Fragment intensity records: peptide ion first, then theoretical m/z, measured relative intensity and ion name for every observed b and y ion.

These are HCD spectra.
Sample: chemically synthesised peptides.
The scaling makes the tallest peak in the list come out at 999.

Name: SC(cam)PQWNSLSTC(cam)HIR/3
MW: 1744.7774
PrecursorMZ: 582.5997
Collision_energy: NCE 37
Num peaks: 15
175.119 349 y1
248.070 476 b2
288.203 154 y2
293.150 26 y4++
387.190 116 y6++
425.262 186 y3
585.293 248 y4
637.309 47 y10++
686.340 285 y5
749.865 52 y12++
773.372 999 y6
886.456 281 y7
973.488 446 y8
1087.531 481 y9
1273.611 593 y10

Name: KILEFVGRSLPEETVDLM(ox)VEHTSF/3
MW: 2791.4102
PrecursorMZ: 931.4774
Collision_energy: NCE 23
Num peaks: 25
166.086 496 y1
242.186 469 b2
355.270 265 b3
484.313 263 b4
491.225 329 y4
572.348 999 b10++
685.396 319 b12++
719.336 303 y6
749.917 587 b13++
800.441 844 b14++
825.372 909 y14++
849.975 828 b15++
866.371 522 y7
907.488 928 b16++
964.030 476 b17++
979.455 380 y8
1031.991 557 y18++
1037.548 392 b18++
1087.082 286 b19++
1094.482 572 y9
1143.688 314 b10
1151.604 581 b20++
1155.060 413 y20++
1193.551 261 y10
1276.123 697 y22++

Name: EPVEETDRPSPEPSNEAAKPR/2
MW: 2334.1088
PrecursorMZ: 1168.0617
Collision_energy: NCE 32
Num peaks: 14
175.119 47 y1
272.172 177 y2
542.341 164 y5
768.400 999 y14++
876.437 186 y16++
940.958 170 y17++
956.432 87 b8
969.511 289 y9
1055.014 101 y19++
1103.540 659 y20++
1195.607 90 y11
1366.612 130 b12
1379.691 188 y13
1935.857 55 b18

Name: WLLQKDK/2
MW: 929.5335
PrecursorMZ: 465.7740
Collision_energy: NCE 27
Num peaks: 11
147.113 110 y1
262.140 48 y2
300.171 268 b2
316.192 13 y5++
372.734 31 y6++
390.235 84 y3
413.255 31 b3
518.293 142 y4
631.377 999 y5
744.461 401 y6
784.435 59 b6

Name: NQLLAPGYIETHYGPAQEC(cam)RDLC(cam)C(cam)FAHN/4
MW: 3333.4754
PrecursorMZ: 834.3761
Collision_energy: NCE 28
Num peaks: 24
133.061 21 y1
243.109 999 b2
270.120 255 y2
341.157 64 y3
356.193 606 b3
469.277 109 b4
488.225 25 y4
540.314 51 b5
676.768 31 y10++
788.990 26 y19+++
826.684 24 y20+++
881.039 41 y21+++
889.364 100 y14++
900.046 59 y22+++
917.875 135 y15++
932.397 831 y23+++
956.076 276 y24+++
993.771 33 y25+++
999.406 121 y16++
1067.936 89 y17++
1118.459 74 y18++
1182.981 128 y19++
1239.523 51 y20++
1398.092 57 y23++

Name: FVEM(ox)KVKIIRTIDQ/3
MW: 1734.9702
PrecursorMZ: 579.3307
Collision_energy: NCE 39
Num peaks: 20
147.076 279 y1
247.144 275 b2
262.103 178 y2
376.187 39 b3
493.803 33 y8++
523.222 27 b4
543.338 24 y9++
607.385 99 y10++
632.336 240 y5
680.903 77 y11++
681.402 95 b11++
745.420 683 y6
745.424 683 y12++
750.385 43 b6
794.958 59 y13++
795.458 75 b13++
858.504 742 y7
986.599 999 y8
1085.668 485 y9
1213.763 128 y10

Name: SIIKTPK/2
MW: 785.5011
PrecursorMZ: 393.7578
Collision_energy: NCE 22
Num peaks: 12
147.113 93 y1
201.123 378 b2
244.166 96 y2
293.700 133 y5++
314.207 39 b3
345.213 98 y3
350.242 72 y6++
442.302 21 b4
473.308 165 y4
543.350 49 b5
586.392 999 y5
640.403 13 b6

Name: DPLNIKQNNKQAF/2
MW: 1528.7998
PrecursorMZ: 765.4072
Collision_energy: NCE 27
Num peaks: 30
166.086 84 y1
213.087 118 b2
237.123 30 y2
326.171 135 b3
365.182 112 y3
425.214 6 y7++
440.214 292 b4
489.262 5 y8++
493.277 57 y4
519.272 6 b9++
545.804 9 y9++
553.298 228 b5
583.320 69 b10++
602.825 93 y10++
607.320 35 y5
647.349 331 b11++
659.367 70 y11++
681.393 27 b6
682.868 363 b12++
707.894 999 y12++
721.363 42 y6
809.452 51 b7
849.421 56 y7
923.495 37 b8
977.516 150 y8
1037.537 44 b9
1090.600 58 y9
1165.632 82 b10
1204.643 65 y10
1317.727 5 y11

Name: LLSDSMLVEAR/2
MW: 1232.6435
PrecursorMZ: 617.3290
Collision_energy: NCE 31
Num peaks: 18
175.119 75 y1
227.175 263 b2
246.156 81 y2
294.179 12 y5++
314.207 38 b3
375.199 74 y3
429.234 13 b4
474.267 127 y4
560.787 30 y10++
587.351 255 y5
647.307 13 b6
718.392 134 y6
760.391 9 b7
805.424 225 y7
859.459 77 b8
920.451 150 y8
1007.483 999 y9
1120.567 84 y10

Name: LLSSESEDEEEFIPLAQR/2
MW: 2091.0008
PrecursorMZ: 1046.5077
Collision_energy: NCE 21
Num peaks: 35
175.119 26 y1
227.175 15 b2
303.178 46 y2
314.207 10 b3
374.215 68 y3
401.239 4 b4
487.299 15 y4
530.282 24 b5
584.352 999 y5
617.314 9 b6
697.436 112 y6
746.357 14 b7
844.504 60 y7
861.384 22 b8
889.908 6 y15++
933.424 24 y16++
973.547 45 y8
989.966 2 y17++
990.426 25 b9
1102.589 38 y9
1119.469 27 b10
1231.632 20 y10
1248.511 35 b11
1346.659 33 y11
1395.580 71 b12
1475.701 16 y12
1508.664 158 b13
1562.733 32 y13
1605.717 3 b14
1691.776 7 y14
1718.801 10 b15
1778.808 5 y15
1789.838 7 b16
1865.840 5 y16
1917.896 3 b17